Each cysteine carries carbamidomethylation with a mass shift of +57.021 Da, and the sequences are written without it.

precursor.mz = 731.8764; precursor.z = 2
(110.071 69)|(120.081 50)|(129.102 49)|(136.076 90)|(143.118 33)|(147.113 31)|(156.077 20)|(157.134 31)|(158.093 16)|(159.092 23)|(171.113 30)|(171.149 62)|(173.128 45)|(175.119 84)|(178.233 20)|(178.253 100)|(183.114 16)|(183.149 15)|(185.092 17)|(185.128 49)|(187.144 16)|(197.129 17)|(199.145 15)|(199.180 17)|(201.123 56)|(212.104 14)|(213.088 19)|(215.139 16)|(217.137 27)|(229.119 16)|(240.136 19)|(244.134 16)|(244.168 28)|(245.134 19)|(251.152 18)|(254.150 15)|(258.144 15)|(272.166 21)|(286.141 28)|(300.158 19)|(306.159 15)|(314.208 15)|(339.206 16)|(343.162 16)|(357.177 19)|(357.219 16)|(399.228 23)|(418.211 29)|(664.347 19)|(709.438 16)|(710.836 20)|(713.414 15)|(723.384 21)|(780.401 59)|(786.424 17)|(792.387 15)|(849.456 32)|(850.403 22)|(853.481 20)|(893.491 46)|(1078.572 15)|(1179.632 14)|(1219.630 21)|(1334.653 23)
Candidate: KDEQIVTTLEMR, probability 50%; else none of these, probability 50%
Fragment matches:
(110.071 69) ?|(120.081 50) ?|(129.102 49) ?|(136.076 90) ?|(143.118 33) ?|(147.113 31) ?|(156.077 20) ?|(157.134 31) ?|(158.093 16) y1-NH3|(159.092 23) ?|(171.113 30) ?|(171.149 62) ?|(173.128 45) ?|(175.119 84) y1|(178.233 20) ?|(178.253 100) ?|(183.114 16) ?|(183.149 15) ?|(185.092 17) ?|(185.128 49) ?|(187.144 16) ?|(197.129 17) ?|(199.145 15) ?|(199.180 17) ?|(201.123 56) ?|(212.104 14) ?|(213.088 19) ?|(215.139 16) ?|(217.137 27) ?|(229.119 16) ?|(240.136 19) ?|(244.134 16) b2|(244.168 28) ?|(245.134 19) ?|(251.152 18) ?|(254.150 15) ?|(258.144 15) ?|(272.166 21) ?|(286.141 28) ?|(300.158 19) ?|(306.159 15) y2|(314.208 15) ?|(339.206 16) ?|(343.162 16) ?|(357.177 19) ?|(357.219 16) ?|(399.228 23) ?|(418.211 29) ?|(664.347 19) ?|(709.438 16) ?|(710.836 20) ?|(713.414 15) ?|(723.384 21) ?|(780.401 59) ?|(786.424 17) ?|(792.387 15) ?|(849.456 32) y7|(850.403 22) ?|(853.481 20) ?|(893.491 46) ?|(1078.572 15) ?|(1179.632 14) ?|(1219.630 21) y10|(1334.653 23) y11

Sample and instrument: Organism: Moorella thermoacetica ATCC 39073. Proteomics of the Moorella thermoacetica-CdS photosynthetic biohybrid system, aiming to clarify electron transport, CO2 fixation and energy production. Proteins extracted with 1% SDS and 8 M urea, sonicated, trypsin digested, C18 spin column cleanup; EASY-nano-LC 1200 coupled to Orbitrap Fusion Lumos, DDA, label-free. Recorded for this sample: strain: ATCC 39073. Protease used: trypsin. Run on Orbitrap Fusion Lumos, fragmented with HCD.